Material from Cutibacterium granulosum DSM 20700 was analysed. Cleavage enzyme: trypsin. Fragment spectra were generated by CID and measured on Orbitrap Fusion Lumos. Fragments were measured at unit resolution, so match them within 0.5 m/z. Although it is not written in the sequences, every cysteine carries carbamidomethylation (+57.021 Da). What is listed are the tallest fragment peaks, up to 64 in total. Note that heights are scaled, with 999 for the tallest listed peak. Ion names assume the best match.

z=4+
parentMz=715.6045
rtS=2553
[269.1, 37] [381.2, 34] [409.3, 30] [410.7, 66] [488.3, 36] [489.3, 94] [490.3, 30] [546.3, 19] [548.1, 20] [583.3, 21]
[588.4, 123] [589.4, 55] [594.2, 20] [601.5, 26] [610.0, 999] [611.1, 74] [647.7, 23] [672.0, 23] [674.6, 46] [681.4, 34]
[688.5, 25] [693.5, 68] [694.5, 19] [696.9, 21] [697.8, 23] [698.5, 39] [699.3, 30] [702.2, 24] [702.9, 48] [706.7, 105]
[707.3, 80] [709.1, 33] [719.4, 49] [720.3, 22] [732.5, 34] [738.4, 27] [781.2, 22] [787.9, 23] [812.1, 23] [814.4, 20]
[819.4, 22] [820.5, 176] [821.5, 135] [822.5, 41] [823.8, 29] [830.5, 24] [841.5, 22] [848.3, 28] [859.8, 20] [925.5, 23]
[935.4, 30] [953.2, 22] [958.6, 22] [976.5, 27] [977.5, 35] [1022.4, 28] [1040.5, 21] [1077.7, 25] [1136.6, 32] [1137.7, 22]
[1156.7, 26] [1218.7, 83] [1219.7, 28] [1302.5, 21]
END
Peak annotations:
ion	m/z
b3	381.2
y4	489.3
y4 M+1	490.3
y5	588.4
y5 M+1	589.4
y6	719.4
y6 M+1	720.3
y7	820.5
y9-H2O	958.6
y10	1077.7
b20^2	1136.6
Best hit: ENHPDVQINLHCHSTTGVTMVTLQK, probability 90%
Formula: C120H195N37O40S2; Share of listed intensity explained: 19%; Bonds covered: 6 of 24; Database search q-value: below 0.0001